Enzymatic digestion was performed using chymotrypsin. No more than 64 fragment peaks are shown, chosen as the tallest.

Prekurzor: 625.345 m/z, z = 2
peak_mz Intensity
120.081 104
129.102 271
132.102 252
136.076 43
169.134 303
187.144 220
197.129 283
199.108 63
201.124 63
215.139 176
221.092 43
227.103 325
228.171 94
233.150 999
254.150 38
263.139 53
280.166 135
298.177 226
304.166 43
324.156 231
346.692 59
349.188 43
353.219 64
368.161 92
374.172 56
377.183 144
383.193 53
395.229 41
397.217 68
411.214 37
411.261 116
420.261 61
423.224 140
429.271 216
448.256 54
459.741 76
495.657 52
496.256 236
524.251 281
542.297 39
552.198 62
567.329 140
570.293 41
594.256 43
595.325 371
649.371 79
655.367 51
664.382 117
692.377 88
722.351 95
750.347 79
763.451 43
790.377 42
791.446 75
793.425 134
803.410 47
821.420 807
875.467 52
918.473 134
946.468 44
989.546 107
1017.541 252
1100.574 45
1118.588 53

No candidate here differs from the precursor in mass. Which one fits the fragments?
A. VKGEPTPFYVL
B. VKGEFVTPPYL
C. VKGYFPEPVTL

Selected: C, VKGYFPEPVTL. Matches (b and y ions) = 3 for A, 3 for B and 15 for C.

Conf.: 0.99
Matched peaks:
- 120.081: immonium F
- 132.102: y1
- 136.076: immonium Y
- 169.134: int(PV-CO)
- 197.129: int(PV)
- 199.108: int(PE-CO)
- 201.124: int(VT)
- 215.139: y2-H2O
- 221.092: int(GY)
- 227.103: int(PE)
- 228.171: b2
- 233.150: y2
- 280.166: int(PVT-H2O)
- 298.177: int(PVT)
- 324.156: int(PEP)
- 346.692: b6²⁺
- 349.188: int(KGY)
- 368.161: int(GYF)
- 374.172: int(FPE)
- 411.214: b7²⁺
- 411.261: y4-H2O
- 420.261: a4
- 423.224: int(PEPV)
- 429.271: y4
- 448.256: b4
- 459.741: b8²⁺
- 496.256: int(KGYF)
- 567.329: a5
- 595.325: b5
- 655.367: y6
- 664.382: a6
- 692.377: b6
- 793.425: a7
- 803.410: b7-H2O
- 821.420: b7
- 918.473: b8
- 989.546: a9
- 1017.541: b9
- 1100.574: b10-H2O
- 1118.588: b10